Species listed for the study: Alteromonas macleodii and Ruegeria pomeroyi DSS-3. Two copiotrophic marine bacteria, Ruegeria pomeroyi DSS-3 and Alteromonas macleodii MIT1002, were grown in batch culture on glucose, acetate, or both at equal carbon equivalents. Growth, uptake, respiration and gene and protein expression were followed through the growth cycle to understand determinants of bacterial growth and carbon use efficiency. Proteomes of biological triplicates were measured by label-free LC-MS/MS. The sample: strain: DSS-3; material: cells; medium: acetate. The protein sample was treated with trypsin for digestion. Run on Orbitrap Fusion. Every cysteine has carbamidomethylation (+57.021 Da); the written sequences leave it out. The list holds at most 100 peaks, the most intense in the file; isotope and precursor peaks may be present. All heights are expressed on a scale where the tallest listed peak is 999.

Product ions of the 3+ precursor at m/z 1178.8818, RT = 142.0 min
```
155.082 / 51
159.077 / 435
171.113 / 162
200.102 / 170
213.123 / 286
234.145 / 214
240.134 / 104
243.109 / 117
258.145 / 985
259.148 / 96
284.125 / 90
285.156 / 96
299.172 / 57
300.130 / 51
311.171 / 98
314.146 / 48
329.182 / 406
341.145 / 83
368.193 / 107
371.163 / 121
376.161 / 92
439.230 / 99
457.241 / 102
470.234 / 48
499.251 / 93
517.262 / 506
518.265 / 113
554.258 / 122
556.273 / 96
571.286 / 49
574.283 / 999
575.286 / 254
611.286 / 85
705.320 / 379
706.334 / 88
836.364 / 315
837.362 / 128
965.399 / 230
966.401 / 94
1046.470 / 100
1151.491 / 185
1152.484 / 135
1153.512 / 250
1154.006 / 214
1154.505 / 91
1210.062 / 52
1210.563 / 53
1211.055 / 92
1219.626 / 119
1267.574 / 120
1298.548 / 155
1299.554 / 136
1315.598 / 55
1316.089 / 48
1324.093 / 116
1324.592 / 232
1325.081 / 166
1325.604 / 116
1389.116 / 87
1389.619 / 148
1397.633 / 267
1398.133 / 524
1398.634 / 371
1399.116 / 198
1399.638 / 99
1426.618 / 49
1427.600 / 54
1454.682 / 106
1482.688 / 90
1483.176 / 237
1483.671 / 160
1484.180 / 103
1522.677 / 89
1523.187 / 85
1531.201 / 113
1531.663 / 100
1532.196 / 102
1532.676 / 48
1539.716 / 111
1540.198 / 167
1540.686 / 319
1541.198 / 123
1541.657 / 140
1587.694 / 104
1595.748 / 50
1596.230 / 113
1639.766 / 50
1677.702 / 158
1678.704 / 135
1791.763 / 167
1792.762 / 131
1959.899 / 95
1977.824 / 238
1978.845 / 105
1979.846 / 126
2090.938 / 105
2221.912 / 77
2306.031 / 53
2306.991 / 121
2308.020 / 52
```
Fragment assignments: 234.15 [y2 +SK], 517.26 [y5 +PGE], 574.28 [y6 +G], 705.32 [y7 +M], 836.36 [y8 +M], 965.40 [y9 +E], 1151.49 [y10 +W], 1298.55 [y11 +F], 1426.62 [y12 +Q], 1677.70 [y14 +HN], 1791.76 [y15 +N], 1977.82 [y16 +W], 2090.94 [y17 +L], 2306.03 [y19 +SQ], 1153.51 [y19^2], 1210.06 [y20^2 +I], 1324.09 [y22^2 +NN], 1397.63 [y23^2 +F], 1482.69 [y25^2 +GI], 1539.72 [y26^2 +N], 159.08 [b2 +SA], 258.15 [b3 +V], 329.18 [b4 +A], 457.24 [b5 +Q], 571.29 [b6 +N], 499.25 [y5-H2O], 556.27 [y6-H2O], 1315.60 [y22-NH3^2], 1389.12 [y23-NH3^2], 1531.20 [y26-NH3^2], 240.13 [b3-H2O], 311.17 [b4-H2O], 439.23 [b5-H2O], 554.26 [b6-NH3], 611.29 [b7-NH3], 155.08 [GP internal], 171.11 [AV internal], 200.10 [AQ internal], 243.11 [QN internal], 284.13 [PGE internal], 285.16 [NGI internal], 299.17 [VAQ internal], 300.13 [QNG internal], 314.15 [AQN internal], 341.15 [GPGE internal], 376.16 [FNN internal], 259.15 [b3 isotope], 518.27 [y5 isotope], 575.29 [y6 isotope], 837.36 [y8 isotope], 966.40 [y9 isotope], 1154.01 [y19^2 isotope], 1154.51 [y19^2 2nd isotope], 1210.56 [y20^2 isotope], 1211.06 [y20^2 2nd isotope], 1299.55 [y11 isotope], 1316.09 [y22-NH3^2 isotope], 1324.59 [y22^2 isotope], 1389.62 [y23-NH3^2 isotope], 1398.13 [y23^2 isotope], 1398.63 [y23^2 2nd isotope], 1678.70 [y14 isotope], 1792.76 [y15 isotope]
Candidate peptides:
1) SAVAQNGIFNNISQLWNHNQFWEMMGPGESK 99%
Chemical formula: C156H228N44O47S2
Explained intensity: 72%
Bonds covered: 22 of 30
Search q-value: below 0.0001
Order taken from the database: S1-A2, G7-I8, S13-Q14, H18-N19, P27-E29, S30-K31